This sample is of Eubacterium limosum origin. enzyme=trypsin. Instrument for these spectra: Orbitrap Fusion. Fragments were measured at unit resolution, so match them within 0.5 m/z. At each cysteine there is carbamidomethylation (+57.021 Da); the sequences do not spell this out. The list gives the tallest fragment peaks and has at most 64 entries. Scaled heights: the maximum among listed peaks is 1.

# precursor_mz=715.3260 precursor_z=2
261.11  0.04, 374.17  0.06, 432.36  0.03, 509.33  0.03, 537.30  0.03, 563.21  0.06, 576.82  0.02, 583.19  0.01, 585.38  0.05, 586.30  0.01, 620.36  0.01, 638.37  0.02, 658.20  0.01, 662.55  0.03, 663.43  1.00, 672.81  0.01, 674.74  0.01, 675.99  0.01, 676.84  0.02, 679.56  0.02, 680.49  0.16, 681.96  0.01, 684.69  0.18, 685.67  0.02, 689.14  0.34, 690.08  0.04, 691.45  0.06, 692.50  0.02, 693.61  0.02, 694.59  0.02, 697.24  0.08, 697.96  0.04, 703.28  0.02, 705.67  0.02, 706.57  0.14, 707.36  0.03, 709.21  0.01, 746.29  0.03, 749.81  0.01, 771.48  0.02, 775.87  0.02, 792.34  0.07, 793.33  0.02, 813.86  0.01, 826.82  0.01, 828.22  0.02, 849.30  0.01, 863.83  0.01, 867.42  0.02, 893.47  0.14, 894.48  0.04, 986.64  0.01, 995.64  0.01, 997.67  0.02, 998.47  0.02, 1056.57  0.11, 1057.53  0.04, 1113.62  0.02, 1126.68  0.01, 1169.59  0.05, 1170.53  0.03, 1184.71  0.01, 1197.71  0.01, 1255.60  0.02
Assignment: MELYTTQMDAAR (very high, 99%)
Modifications: none | Source protein: Phosphomethylpyrimidine synthase (thiC, A0AAC9QU88) | Protein positions: 1-12 | Stretches of unproven order: M1-E2, D9-R12
Peak annotations: b2 at 261.11, b3 at 374.17, y4 at 432.36, a4 at 509.33, b4 at 537.30, y5 at 563.21, y10^2+ at 585.38, y6 at 691.45, y6 M+1 at 692.50, parent-18^2+ at 706.57, y7 at 792.34, y7 M+1 at 793.33, y8 at 893.47, y8 M+1 at 894.48, y9 at 1056.57, y9 M+1 at 1057.53, y10 at 1169.59, y10 M+1 at 1170.53